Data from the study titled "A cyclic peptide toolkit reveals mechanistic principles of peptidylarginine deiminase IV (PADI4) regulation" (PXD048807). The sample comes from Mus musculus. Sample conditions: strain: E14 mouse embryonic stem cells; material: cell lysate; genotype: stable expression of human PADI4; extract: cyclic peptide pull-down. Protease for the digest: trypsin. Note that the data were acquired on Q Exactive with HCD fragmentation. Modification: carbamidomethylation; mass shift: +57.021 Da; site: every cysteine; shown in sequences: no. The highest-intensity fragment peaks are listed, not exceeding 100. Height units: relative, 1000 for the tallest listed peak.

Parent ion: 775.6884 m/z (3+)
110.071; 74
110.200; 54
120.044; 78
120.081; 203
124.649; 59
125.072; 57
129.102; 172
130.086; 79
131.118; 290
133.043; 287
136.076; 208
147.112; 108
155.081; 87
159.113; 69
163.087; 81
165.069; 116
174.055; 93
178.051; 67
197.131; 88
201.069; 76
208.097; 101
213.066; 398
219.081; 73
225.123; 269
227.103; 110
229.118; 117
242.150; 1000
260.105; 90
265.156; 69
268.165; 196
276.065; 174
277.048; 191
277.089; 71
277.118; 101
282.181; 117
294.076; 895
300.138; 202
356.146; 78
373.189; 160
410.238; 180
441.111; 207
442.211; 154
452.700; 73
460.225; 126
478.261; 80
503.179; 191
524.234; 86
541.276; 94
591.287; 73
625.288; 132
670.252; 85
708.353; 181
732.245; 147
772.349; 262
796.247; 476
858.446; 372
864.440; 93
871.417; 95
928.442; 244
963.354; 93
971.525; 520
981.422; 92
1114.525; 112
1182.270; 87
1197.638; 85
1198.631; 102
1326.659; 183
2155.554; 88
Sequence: LQMSVPGILNPHEIPEEM[+15.9949]CD
Probability correct: 0.90
From protein: Exportin-1 (Xpo1, Q6P5F9) | Taxon: Mus musculus | Neutral mass: 2324.043 Da
Explained peaks: imm. H = 110.071, imm. C(cam) = 133.043, b2-NH3 = 225.123, b2 = 242.150, int PGI = 268.165, y2-H2O = 276.065, y2 = 294.076, int PEE = 356.146, b3 = 373.189, y3 = 441.111, b4-H2O = 442.211, b4 = 460.225, int PEEM[+15.9949] = 503.179, b5-H2O = 541.276, y6 = 796.247